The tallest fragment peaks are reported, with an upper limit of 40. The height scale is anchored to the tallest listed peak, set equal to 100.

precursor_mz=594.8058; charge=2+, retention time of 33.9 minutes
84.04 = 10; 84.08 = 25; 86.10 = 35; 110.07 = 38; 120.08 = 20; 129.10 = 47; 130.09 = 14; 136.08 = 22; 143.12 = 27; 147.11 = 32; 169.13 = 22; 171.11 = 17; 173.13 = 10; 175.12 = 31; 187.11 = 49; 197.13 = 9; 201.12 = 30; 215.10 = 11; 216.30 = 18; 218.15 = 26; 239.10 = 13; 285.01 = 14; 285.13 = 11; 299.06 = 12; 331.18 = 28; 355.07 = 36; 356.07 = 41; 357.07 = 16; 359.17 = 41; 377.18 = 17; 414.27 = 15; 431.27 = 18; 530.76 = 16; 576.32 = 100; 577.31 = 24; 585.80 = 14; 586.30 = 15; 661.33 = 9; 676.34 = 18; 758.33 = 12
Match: unidentified

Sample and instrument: Sample organism: Mus musculus. Conditions of this sample: strain: C57BL/6; material: jejunum enterocytes. Enzyme used for proteolysis: trypsin. Fragmentation | HCD.